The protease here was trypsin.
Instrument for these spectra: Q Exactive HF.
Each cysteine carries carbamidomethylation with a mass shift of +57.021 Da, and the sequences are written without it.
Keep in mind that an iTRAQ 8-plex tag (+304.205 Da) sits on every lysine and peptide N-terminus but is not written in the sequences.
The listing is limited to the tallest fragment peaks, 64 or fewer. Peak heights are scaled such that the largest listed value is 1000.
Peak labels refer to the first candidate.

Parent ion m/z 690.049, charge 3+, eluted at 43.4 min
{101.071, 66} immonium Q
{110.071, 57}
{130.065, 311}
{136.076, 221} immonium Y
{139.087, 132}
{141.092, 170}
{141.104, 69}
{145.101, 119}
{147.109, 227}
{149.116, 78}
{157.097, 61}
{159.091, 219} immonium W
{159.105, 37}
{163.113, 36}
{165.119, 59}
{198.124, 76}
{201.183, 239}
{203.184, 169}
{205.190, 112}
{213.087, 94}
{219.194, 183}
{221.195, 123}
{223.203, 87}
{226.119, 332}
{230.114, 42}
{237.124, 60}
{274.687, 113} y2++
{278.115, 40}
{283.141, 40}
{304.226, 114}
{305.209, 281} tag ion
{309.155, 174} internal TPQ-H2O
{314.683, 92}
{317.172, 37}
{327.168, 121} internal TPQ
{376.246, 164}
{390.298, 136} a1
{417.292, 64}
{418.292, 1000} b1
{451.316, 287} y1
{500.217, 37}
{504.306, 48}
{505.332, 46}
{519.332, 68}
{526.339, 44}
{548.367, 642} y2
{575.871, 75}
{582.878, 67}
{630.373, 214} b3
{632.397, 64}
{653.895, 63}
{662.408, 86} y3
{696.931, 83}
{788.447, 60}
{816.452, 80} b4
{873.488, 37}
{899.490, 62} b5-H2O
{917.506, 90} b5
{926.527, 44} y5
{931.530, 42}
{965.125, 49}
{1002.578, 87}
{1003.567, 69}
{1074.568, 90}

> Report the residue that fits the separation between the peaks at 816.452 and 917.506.
The difference is 101.054, which corresponds to threonine (T), residue mass 101.048.

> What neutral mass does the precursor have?
2067.125 Da, found by subtracting 1.00728 from the m/z and multiplying the difference by 3.

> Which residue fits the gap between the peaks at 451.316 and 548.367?
The match is proline (P): gap 97.051, residue mass 97.053.

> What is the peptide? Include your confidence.
IPDWTPQTYNPK (confident, 99%)

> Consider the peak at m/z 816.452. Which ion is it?
Assignment for m/z 816.452: b4, i.e. the first 4 residues (IPDW), charge 1+.

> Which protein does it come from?
N-sulfoglucosamine sulfohydrolase (A0A8C2PNI0), residues 235 to 246; the same sequence is also encoded elsewhere (other genes: 3).

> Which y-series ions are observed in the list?
y1, y2, y3 and y5.

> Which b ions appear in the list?
b1, b3, b4 and b5.